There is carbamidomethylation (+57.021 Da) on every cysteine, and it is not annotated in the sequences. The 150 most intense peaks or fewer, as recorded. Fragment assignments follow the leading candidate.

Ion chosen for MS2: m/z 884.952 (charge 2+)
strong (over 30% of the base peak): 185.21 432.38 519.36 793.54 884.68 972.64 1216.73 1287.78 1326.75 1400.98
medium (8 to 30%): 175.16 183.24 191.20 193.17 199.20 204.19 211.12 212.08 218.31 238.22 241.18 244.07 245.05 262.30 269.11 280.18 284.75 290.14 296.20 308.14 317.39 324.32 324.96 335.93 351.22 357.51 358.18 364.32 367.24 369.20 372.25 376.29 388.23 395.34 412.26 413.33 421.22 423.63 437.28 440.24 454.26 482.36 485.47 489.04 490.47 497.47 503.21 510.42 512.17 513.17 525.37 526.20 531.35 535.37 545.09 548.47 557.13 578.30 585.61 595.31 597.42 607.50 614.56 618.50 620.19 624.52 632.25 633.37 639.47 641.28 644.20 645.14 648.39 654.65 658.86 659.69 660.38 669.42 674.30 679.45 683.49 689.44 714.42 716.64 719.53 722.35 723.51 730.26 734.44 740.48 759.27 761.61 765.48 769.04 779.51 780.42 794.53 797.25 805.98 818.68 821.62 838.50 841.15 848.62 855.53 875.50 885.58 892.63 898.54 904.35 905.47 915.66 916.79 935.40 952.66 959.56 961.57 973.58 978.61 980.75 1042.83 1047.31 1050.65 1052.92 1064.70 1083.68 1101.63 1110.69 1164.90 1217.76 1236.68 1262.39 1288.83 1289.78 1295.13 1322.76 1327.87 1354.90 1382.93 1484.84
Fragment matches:
| m/z | ion |
|---|---|
| 972.64 | y10 |
| 1287.78 | y13 |
| 1216.73 | y12 |
| 1400.98 | y14 |
| 519.36 | y5 |
| 482.36 | b5 |
| 369.20 | b4 |
| 875.50 | y9 |
| 1288.83 | y13 13C |
| 238.22 | b3-H2O |
| 973.58 | y10 13C |
| 1101.63 | y11 |
| 218.31 | y2 |
| 818.68 | y8 |
| 525.37 | a6 |
| 1217.76 | y12 13C |
| 632.25 | y6 |
| 779.51 | b8-H2O |
| 535.37 | b6-H2O |
Potential peptides:
* ASPLLADEPGSVLADDAK | confident
Modified residues: none
Molecular formula: C76H125N19O29
Cleavages seen: 10 of 17
Protein match: peptidylprolyl isomerase (DR_0071, Q9RY79)
Taxon: Deinococcus radiodurans
Measured neutral mass: 1767.889 Da

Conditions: Digestion of the proteins employed trypsin. Fragmentation | HCD. The fragment scans are low resolution (about ±0.5 m/z).